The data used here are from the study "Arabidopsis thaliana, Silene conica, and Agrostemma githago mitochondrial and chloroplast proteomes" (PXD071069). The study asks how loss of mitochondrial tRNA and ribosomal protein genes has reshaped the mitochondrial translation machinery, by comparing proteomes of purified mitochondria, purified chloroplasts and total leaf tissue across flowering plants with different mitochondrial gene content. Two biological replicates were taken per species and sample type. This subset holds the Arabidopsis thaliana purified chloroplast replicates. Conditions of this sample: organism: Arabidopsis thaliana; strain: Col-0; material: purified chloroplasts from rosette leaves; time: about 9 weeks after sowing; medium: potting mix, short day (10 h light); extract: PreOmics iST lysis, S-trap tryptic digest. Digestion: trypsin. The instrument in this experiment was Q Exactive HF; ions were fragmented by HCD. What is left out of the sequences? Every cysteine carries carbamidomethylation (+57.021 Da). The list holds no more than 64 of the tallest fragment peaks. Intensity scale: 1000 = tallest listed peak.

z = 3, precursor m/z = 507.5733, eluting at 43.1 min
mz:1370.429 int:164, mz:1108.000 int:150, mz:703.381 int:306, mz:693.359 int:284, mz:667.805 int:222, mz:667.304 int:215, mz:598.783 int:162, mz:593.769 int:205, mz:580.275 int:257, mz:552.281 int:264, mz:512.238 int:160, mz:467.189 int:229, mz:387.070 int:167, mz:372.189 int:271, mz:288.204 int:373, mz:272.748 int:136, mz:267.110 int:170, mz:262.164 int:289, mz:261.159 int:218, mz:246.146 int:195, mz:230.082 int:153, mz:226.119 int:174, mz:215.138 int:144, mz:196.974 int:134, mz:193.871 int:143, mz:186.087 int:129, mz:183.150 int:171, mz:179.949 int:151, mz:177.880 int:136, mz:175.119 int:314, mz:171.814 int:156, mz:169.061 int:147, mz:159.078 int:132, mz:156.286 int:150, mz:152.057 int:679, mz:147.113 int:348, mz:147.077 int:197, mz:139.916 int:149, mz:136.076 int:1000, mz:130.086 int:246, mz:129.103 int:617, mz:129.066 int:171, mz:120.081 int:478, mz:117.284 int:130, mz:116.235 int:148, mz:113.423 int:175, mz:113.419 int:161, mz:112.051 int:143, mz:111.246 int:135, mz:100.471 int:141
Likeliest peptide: EHAELLM[+15.9949]EYQNK
Probability correct: 99%
Modified residues: oxidation on M7; Theoretical neutral mass: 1519.6977 Da; Share of listed intensity explained: 34%; Bonds covered: 7 of 11; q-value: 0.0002; Neutral mass: 1519.698 Da; Order not shown by the fragments: E1-H2, A3-E4, M7-E8, Y9-Q10
Interpreted peaks: immonium Y at 136.08, y1-H2O at 129.10, y1 at 147.11, b6 at 693.36, y3-NH3 at 372.19, y4 at 552.28, b5 at 580.28, y1-NH3 at 130.09, b4 at 467.19, y2 at 261.16, b2 at 267.11